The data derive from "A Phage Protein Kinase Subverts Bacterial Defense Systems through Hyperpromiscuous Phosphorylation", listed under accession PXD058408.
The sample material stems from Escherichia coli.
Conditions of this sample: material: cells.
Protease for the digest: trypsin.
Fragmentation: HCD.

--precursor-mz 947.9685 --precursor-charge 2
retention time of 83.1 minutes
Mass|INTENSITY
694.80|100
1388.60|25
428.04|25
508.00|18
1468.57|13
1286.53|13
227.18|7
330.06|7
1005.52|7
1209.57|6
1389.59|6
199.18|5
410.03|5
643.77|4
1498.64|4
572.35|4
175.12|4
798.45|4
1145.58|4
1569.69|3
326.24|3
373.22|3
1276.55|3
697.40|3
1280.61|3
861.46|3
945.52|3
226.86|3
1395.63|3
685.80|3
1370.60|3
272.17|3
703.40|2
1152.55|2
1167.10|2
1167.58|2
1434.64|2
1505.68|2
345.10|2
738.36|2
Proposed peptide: IIVACDAGM(+15.99)GSSAMGAGVLR
Reliability: 99%
Modified residues: oxidation on M9
Bonds covered: 12 of 19
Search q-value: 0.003
Taxon: Escherichia coli
Residues whose order the peaks leave open: G10-S11, S12-A13, G15-L19
Peaks accounted for:
ion	m/z
y(1)	175.12
a(2)	199.18
b(2)	227.18
b(3)	326.24
y(6)	572.35
y(7)	703.40
y(9)	861.46
y(11)	1005.52
y(13)-CH4SO	1145.58
y(12)	1152.55
y(13)	1209.57
y(14)	1280.61
y(15)	1395.63
y(16)-CH4SO	1434.64
y(16)	1498.64
y(17)-CH4SO	1505.68
y(17)	1569.69